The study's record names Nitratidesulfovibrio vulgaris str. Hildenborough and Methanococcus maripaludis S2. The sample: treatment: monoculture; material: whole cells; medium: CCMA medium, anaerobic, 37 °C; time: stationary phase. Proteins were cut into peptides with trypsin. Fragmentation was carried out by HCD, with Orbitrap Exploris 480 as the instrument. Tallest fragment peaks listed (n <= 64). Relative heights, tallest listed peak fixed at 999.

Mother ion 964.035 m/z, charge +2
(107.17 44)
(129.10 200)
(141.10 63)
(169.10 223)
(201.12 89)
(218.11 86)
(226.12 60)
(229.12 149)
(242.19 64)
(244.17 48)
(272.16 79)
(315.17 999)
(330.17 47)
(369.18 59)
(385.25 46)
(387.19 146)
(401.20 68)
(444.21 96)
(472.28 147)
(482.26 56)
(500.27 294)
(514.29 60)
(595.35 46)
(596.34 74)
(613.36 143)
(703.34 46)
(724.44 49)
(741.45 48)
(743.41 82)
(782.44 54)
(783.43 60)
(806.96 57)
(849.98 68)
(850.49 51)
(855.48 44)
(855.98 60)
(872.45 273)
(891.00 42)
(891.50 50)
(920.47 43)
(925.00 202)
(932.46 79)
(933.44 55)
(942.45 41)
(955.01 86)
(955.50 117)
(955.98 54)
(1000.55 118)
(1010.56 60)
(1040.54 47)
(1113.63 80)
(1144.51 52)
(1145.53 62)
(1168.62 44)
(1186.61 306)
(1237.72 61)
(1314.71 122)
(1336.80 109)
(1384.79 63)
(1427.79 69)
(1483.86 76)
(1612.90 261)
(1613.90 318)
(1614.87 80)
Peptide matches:
* VETGIIKPGDKVVFEPAGA | 0.99
Calculated mass: 1926.0462 Da
Matched intensity: 69%
Bond coverage: 13 of 18
From protein: Elongation factor 1-alpha (tuf, Q6LXI1)
Position in protein: 250-268
Organism: Methanococcus maripaludis
Measured neutral mass: 1926.055 Da
Cleavage: one end was not made by the enzyme
Stretches of unproven order: V1-E2, P8-D10, K11-V12, G18-A19
Peak annotations: y_4+ 315.17 | b_15+ isotope 1613.90 | y_12+ 1186.61 | b_5+ 500.27 | b_15+ 1612.90 | int. PA 169.10 | b_2+ 229.12 | a_5+ 472.28 | b_4+ 387.19 | b_6+ 613.36 | y_13+ 1314.71 | b_13+ 1336.80 | y_5+ 444.21 | a_2+ 201.12 | y_3+ 218.11 | int. TGI 272.16 | b_14+ 1483.86 | int. PGDKVV 596.34 | y_14+ 1427.79 | int. ETGI 401.20 | y_17++ 849.98 | int. IK 242.19 | int. PA-CO 141.10 | b_12+ 1237.72 | int. PAG 226.12 | b_10+ 1010.56 | b_16++ isotope 855.98 | b_4-H2O+ 369.18 | b_15++ 806.96 | b_5-H2O+ 482.26 | b_17++ isotope 891.50 | b_7+ 741.45 | b_3+ 330.17 | int. TGII 385.25 | b_6-H2O+ 595.35 | b_16++ 855.48 | b_17++ 891.00